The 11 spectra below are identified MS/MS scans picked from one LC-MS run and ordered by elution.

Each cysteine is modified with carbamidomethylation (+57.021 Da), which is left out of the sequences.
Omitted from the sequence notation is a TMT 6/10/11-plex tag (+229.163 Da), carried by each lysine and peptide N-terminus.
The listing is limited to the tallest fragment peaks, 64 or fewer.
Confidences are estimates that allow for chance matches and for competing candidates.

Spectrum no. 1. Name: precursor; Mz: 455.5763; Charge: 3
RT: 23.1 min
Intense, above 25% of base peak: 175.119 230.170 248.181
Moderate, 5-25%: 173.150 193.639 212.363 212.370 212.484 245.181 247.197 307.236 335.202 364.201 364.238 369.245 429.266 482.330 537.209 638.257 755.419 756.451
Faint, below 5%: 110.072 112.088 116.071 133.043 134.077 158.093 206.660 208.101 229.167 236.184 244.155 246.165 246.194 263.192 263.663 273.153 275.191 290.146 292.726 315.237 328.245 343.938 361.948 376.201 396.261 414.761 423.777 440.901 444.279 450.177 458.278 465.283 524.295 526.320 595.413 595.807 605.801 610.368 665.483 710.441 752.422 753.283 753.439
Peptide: RLLDTSCDR, confident, 99%
Modified residues: only the fixed ones | Cleavages seen: 7 of 8 | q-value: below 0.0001 | From protein: Small ribosomal subunit protein uS10 (rpsJ, Q31PV6)
Ions assigned:
m/z 112.088: imm(R-NH3)
m/z 133.043: imm(C(cam))
m/z 158.093: y1-NH3
m/z 175.119: y1
m/z 193.639: b1(2+)
m/z 230.170: cleaved tag
m/z 290.146: y2
m/z 364.238: b4(2+)
m/z 414.761: b5(2+)
m/z 450.177: y3
m/z 458.278: b6(2+)
m/z 482.330: b2-NH3
m/z 537.209: y4
m/z 595.413: b3-NH3
m/z 595.807: b8(2+)
m/z 638.257: y5
m/z 710.441: b4-NH3
m/z 753.283: y6

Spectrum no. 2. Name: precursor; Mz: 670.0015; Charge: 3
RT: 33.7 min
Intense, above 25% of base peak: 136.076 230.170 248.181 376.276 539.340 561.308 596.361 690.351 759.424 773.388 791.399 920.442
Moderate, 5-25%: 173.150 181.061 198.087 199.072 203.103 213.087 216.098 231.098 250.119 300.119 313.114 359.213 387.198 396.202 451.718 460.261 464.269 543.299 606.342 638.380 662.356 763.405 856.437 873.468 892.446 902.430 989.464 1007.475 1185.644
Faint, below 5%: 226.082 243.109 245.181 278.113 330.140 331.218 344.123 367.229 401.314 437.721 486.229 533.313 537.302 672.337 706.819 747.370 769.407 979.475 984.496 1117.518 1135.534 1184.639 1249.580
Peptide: ETTETESQNYGYK, confident, 99%
Modified residues: only the fixed ones | Cleavages seen: 12 of 12 | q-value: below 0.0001
Ions assigned:
m/z 136.076: imm(Y)
m/z 198.087: internal SQ-H2O
m/z 203.103: internal TT
m/z 213.087: internal TE-H2O
m/z 216.098: internal SQ
m/z 230.170: cleaved tag
m/z 231.098: internal TE
m/z 243.109: internal QN
m/z 250.119: internal NY-CO
m/z 278.113: internal NY
m/z 330.140: internal SQN
m/z 331.218: a1
m/z 359.213: b1
m/z 376.276: y1
m/z 460.261: b2
m/z 533.313: a3
m/z 539.340: y2
m/z 543.299: b3-H2O
m/z 561.308: b3
m/z 596.361: y3
m/z 662.356: a4
m/z 672.337: b4-H2O
m/z 690.351: b4
m/z 759.424: y4
m/z 763.405: a5
m/z 773.388: b5-H2O
m/z 791.399: b5
m/z 856.437: y5-NH3
m/z 873.468: y5
m/z 892.446: a6
m/z 902.430: b6-H2O
m/z 920.442: b6
m/z 979.475: a7
m/z 984.496: y6-NH3
m/z 989.464: b7-H2O
m/z 1007.475: b7
m/z 1117.518: b8-H2O
m/z 1135.534: b8
m/z 1249.580: b9

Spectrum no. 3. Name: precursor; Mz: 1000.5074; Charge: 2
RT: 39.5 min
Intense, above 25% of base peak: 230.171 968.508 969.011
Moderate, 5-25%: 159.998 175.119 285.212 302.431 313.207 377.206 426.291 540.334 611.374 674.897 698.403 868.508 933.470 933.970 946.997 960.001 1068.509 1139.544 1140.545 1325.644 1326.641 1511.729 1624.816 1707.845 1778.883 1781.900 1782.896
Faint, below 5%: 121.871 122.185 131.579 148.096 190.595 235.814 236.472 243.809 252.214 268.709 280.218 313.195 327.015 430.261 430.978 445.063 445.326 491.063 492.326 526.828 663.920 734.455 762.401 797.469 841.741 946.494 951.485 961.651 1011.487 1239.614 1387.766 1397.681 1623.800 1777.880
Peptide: M[Oxidation]LNASVAGGAATTTYGNR, probable, 90%
Modified residues: oxidation on M1 | Cleavages seen: 7 of 17 | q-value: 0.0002 | From protein: Ferredoxin--NADP reductase (Synpcc7942_0978, Q31PL1)
Ions assigned:
m/z 175.119: y1
m/z 230.171: cleaved tag
m/z 377.206: b1
m/z 426.291: b2-CH4SO
m/z 540.334: b3-CH4SO
m/z 611.374: b4-CH4SO
m/z 698.403: b5-CH4SO
m/z 762.401: b5
m/z 797.469: b6-CH4SO
m/z 868.508: b7-CH4SO
m/z 968.508: precursor-CH4SO(2+)
m/z 1011.487: y10
m/z 1068.509: y11
m/z 1139.544: y12
m/z 1325.644: y14
m/z 1326.641: y14 M+1
m/z 1623.800: y17

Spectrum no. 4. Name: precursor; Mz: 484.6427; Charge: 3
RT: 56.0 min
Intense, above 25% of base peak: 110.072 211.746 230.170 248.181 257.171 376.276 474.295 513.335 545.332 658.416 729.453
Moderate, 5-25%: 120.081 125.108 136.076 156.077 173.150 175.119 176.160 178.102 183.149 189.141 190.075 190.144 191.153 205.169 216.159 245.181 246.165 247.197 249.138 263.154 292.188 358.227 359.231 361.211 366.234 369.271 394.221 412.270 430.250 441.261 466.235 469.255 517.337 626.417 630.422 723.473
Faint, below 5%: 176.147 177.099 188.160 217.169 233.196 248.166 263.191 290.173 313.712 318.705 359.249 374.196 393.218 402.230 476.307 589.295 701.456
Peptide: MLALAPLHK, confident, 99%
Modified residues: only the fixed ones | Cleavages seen: 8 of 8 | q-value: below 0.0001
Ions assigned:
m/z 110.072: imm(H)
m/z 230.170: cleaved tag
m/z 257.171: y2(2+)
m/z 313.712: y3(2+)
m/z 359.249: y1-NH3
m/z 361.211: b1
m/z 376.276: y1
m/z 474.295: b2
m/z 513.335: y2
m/z 517.337: a3
m/z 545.332: b3
m/z 626.417: y3
m/z 630.422: a4
m/z 658.416: b4
m/z 701.456: a5
m/z 723.473: y4
m/z 729.453: b5

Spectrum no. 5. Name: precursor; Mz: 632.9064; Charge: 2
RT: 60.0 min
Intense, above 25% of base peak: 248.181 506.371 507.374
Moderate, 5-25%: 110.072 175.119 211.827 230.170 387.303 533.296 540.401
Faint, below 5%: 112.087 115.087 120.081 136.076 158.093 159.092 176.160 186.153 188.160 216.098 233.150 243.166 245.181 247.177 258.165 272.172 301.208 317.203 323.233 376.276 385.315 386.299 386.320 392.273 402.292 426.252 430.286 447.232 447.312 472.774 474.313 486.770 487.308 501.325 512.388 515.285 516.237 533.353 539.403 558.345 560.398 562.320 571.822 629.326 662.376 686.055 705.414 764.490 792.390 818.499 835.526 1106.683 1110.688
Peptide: SIAGFIAK, probable, 90%
Modified residues: only the fixed ones | Cleavages seen: 7 of 7 | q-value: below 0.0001 | From protein: ATP-binding region, ATPase-like (SEM0037, Q79N42)
Ions assigned:
m/z 120.081: imm(F)
m/z 230.170: cleaved tag
m/z 317.203: b1
m/z 376.276: y1
m/z 402.292: a2
m/z 430.286: b2
m/z 447.312: y2
m/z 501.325: b3
m/z 558.345: b4
m/z 560.398: y3
m/z 705.414: b5
m/z 764.490: y5
m/z 818.499: b6
m/z 835.526: y6

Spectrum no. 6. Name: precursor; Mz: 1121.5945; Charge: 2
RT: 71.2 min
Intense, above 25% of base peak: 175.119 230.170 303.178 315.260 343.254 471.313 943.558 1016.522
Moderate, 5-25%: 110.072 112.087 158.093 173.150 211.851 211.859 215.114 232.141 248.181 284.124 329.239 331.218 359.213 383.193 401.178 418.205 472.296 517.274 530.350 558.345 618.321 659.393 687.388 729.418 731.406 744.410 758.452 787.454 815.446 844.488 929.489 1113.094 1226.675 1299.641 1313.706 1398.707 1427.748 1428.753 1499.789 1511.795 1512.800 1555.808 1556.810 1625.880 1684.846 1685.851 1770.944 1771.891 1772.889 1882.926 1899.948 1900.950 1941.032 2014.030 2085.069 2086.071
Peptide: IQSEGANSPADVLITVDAGR, confident, 99%
Modified residues: only the fixed ones | Cleavages seen: 17 of 19 | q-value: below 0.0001 | From protein: Iron transport system substrate-binding protein (Synpcc7942_1409, Q31ND0)
Ions assigned:
m/z 112.087: imm(R-NH3)
m/z 158.093: y1-NH3
m/z 175.119: y1
m/z 215.114: y2-NH3
m/z 230.170: cleaved tag
m/z 232.141: y2
m/z 284.124: internal PAD
m/z 303.178: y3
m/z 315.260: a1
m/z 343.254: b1
m/z 383.193: internal PADV
m/z 401.178: y4-NH3
m/z 418.205: y4
m/z 471.313: b2
m/z 517.274: y5
m/z 530.350: a3
m/z 558.345: b3
m/z 618.321: y6
m/z 659.393: a4
m/z 687.388: b4
m/z 731.406: y7
m/z 744.410: b5
m/z 787.454: a6
m/z 815.446: b6
m/z 844.488: y8
m/z 929.489: b7
m/z 943.558: y9
m/z 1016.522: b8
m/z 1113.094: precursor-NH3(2+)
m/z 1226.675: y12
m/z 1299.641: b11
m/z 1313.706: y13
m/z 1398.707: b12
m/z 1427.748: y14
m/z 1428.753: y14 M+1
m/z 1511.795: b13
m/z 1512.800: b13 M+1
m/z 1555.808: y16
m/z 1556.810: y16 M+1
m/z 1684.846: y17
m/z 1685.851: y17 M+1
m/z 1771.891: y18
m/z 1772.889: y18 M+1
m/z 1882.926: y19-NH3
m/z 1899.948: y19
m/z 1900.950: y19 M+1

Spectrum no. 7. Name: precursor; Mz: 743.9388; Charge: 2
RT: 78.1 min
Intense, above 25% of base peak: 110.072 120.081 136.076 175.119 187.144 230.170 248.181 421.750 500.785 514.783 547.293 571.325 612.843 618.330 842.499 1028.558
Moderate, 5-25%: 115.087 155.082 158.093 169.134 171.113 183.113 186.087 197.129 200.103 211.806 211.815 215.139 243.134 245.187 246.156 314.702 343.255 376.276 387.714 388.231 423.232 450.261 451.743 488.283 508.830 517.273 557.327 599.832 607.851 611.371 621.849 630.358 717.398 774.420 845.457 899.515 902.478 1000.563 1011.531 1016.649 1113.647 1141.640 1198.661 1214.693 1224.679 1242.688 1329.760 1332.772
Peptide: RLEVDGELTLL, confident, 98%
Modified residues: only the fixed ones | Cleavages seen: 5 of 10 | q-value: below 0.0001 | From protein: Asparaginase (Synpcc7942_0166, Q31RX1)
Ions assigned:
m/z 230.170: cleaved tag
m/z 245.187: y2
m/z 421.750: b5(2+)
m/z 450.261: b6(2+)
m/z 514.783: b7(2+)
m/z 571.325: b8(2+)
m/z 611.371: b3-NH3
m/z 612.843: b9-H2O(2+)
m/z 621.849: b9(2+)
m/z 842.499: b5
m/z 899.515: b6
m/z 1000.563: a7
m/z 1011.531: b7-NH3
m/z 1028.558: b7
m/z 1113.647: a8
m/z 1141.640: b8
m/z 1214.693: a9
m/z 1224.679: b9-H2O
m/z 1242.688: b9

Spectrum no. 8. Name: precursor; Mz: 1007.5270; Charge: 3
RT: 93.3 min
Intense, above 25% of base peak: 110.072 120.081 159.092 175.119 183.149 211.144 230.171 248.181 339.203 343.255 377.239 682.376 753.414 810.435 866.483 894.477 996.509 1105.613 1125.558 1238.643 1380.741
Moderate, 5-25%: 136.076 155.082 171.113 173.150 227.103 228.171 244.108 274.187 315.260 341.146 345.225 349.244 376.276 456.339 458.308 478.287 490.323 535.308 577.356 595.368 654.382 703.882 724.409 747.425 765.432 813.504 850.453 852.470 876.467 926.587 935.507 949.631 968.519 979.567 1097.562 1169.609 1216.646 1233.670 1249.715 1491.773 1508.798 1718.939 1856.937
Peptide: FTGFAGWELPLQFQGLM[Oxidation]QEHLAVR, confident, 99%
Modified residues: oxidation on M17 | Cleavages seen: 17 of 23 | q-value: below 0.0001 | From protein: Aminomethyltransferase (gcvT, Q31KT1)
Ions assigned:
m/z 110.072: imm(H)
m/z 120.081: imm(F)
m/z 159.092: imm(W)
m/z 171.113: internal GL
m/z 175.119: y1
m/z 183.149: internal LP-CO
m/z 211.144: internal LP
m/z 230.171: cleaved tag
m/z 244.108: internal GW
m/z 274.187: y2
m/z 339.203: internal PLQ
m/z 345.225: y3
m/z 349.244: a1
m/z 377.239: b1
m/z 458.308: y4
m/z 478.287: b2
m/z 535.308: b3
m/z 595.368: y5
m/z 654.382: a4
m/z 682.376: b4
m/z 724.409: y6
m/z 753.414: b5
m/z 810.435: b6
m/z 852.470: y7
m/z 935.507: y8-CH4SO
m/z 968.519: a7
m/z 996.509: b7
m/z 1097.562: y18-NH3(2+)
m/z 1105.613: y10-CH4SO
m/z 1125.558: b8
m/z 1169.609: y10
m/z 1233.670: y11-CH4SO
m/z 1238.643: b9
m/z 1380.741: y12-CH4SO
m/z 1508.798: y13-CH4SO
m/z 1718.939: y15-CH4SO

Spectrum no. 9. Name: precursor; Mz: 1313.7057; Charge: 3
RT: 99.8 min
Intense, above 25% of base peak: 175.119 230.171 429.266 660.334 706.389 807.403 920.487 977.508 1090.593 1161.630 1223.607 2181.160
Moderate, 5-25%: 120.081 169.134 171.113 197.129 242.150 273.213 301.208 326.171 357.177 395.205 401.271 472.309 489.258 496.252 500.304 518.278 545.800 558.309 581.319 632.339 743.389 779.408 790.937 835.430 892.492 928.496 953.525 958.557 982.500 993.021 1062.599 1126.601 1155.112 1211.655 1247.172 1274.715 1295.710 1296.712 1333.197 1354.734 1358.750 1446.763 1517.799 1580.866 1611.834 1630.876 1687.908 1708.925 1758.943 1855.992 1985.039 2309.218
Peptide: AQACFLGLAIGDALGAPVEFQKPGSFEPITGYR, confident, 99%
Modified residues: only the fixed ones | Cleavages seen: 27 of 32 | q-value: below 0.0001 | From protein: ADP-ribosylglycohydrolase-like (Synpcc7942_1562, Q31MX7)
Ions assigned:
m/z 120.081: imm(F)
m/z 169.134: internal PV-CO
m/z 171.113: internal LG
m/z 175.119: y1
m/z 197.129: internal PV
m/z 230.171: cleaved tag
m/z 242.150: internal GLA
m/z 273.213: a1
m/z 301.208: b1
m/z 326.171: internal PVE
m/z 357.177: internal AIGD
m/z 395.205: y3
m/z 401.271: a2
m/z 429.266: b2
m/z 472.309: a3
m/z 496.252: y4
m/z 500.304: b3
m/z 632.339: a4
m/z 660.334: b4
m/z 706.389: y6
m/z 779.408: a5
m/z 790.937: y12(2+)
m/z 807.403: b5
m/z 835.430: y7
m/z 892.492: a6
m/z 920.487: b6
m/z 928.496: y14(2+)
m/z 958.557: internal PVEFQK
m/z 977.508: b7
m/z 982.500: y8
m/z 993.021: y15(2+)
m/z 1062.599: a8
m/z 1090.593: b8
m/z 1126.601: y18(2+)
m/z 1155.112: y19(2+)
m/z 1161.630: b9
m/z 1211.655: y20(2+)
m/z 1223.607: y11
m/z 1247.172: y21(2+)
m/z 1274.715: b10
m/z 1333.197: y23(2+)
m/z 1358.750: b22(2+)
m/z 1446.763: b12
m/z 1517.799: b13
m/z 1580.866: y12
m/z 1630.876: b14
m/z 1687.908: b15
m/z 1708.925: y13
m/z 1758.943: b16
m/z 1855.992: b17
m/z 1985.039: y15
m/z 2181.160: y17
m/z 2309.218: y19

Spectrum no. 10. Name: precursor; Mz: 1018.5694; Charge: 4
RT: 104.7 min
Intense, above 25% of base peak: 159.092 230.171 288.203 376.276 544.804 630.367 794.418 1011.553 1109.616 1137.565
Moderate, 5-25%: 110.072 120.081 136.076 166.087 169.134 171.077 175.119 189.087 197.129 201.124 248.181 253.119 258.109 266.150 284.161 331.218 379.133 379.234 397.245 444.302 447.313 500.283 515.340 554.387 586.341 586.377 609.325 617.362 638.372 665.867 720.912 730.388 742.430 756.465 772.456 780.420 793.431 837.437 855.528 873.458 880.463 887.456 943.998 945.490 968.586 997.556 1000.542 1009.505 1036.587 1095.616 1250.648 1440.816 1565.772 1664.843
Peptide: EEKQDELEQWLLANLLLQADKGYGVPDLR, probable, 90%
Modified residues: only the fixed ones | Cleavages seen: 12 of 28 | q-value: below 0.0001 | From protein: Methylase involved in ubiquinone/menaquinone biosynthesis-like (Synpcc7942_0046, Q31S91)
Ions assigned:
m/z 136.076: imm(Y)
m/z 159.092: imm(W)
m/z 175.119: y1
m/z 230.171: cleaved tag
m/z 288.203: y2
m/z 331.218: a1
m/z 500.283: y4
m/z 544.804: b5(2+)
m/z 609.325: b6(2+)
m/z 617.362: y9(2+)
m/z 665.867: b7(2+)
m/z 730.388: b8(2+)
m/z 794.418: b9(2+)
m/z 887.456: b10(2+)
m/z 943.998: b11(2+)
m/z 1000.542: b12(2+)
m/z 1036.587: y17(2+)

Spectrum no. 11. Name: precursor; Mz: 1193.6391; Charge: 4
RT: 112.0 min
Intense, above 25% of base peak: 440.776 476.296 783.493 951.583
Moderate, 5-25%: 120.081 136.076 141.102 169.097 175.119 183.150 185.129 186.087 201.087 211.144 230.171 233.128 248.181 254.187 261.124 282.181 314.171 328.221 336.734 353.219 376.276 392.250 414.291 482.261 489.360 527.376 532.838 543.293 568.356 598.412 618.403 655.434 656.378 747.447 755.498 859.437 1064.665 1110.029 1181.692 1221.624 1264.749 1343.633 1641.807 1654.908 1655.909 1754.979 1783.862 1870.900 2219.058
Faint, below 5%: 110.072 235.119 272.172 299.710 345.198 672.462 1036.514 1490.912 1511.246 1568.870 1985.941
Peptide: AILAGQPAIAEILPYPLAFNLFPHNSPLTESGYCEEELK, confident, 99%
Modified residues: only the fixed ones | Cleavages seen: 19 of 38 | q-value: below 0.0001 | From protein: Aspartate-semialdehyde dehydrogenase (asd, Q31M41)
Ions assigned:
m/z 110.072: imm(H)
m/z 120.081: imm(F)
m/z 136.076: imm(Y)
m/z 141.102: internal PA-CO
m/z 169.097: internal PA
m/z 183.150: internal LP-CO
m/z 185.129: internal LA
m/z 186.087: internal GQ
m/z 201.087: internal AE
m/z 211.144: internal LP
m/z 230.171: cleaved tag
m/z 233.128: internal PY-CO
m/z 235.119: internal PH
m/z 261.124: internal PY
m/z 282.181: internal PAI
m/z 314.171: internal IAE
m/z 353.219: internal PAIA
m/z 376.276: y1
m/z 414.291: b2
m/z 482.261: internal PAIAE
m/z 489.360: y2
m/z 527.376: b3
m/z 543.293: internal PLAFN
m/z 598.412: b4
m/z 618.403: y3
m/z 655.434: b5
m/z 656.378: internal PLAFNL
m/z 747.447: y4
m/z 755.498: a6
m/z 783.493: b6
m/z 951.583: b8
m/z 1036.514: y6
m/z 1064.665: b9
m/z 1110.029: y17(2+)
m/z 1264.749: b11
m/z 1343.633: y9
m/z 1490.912: b13
m/z 1511.246: y24(2+)
m/z 1783.862: y13
m/z 1870.900: y14
m/z 2219.058: y17

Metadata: Species of origin: Synechococcus elongatus PCC 7942 = FACHB-805. Experimental condition: strain: PCC 7942; method: TMT labelling, nanoLC-MS/MS Q Exactive HF-X, HCD DDA; mixed conditions: uninduced, 2 h induced, 4 h induced degron system (3 replicates each). Digest: trypsin.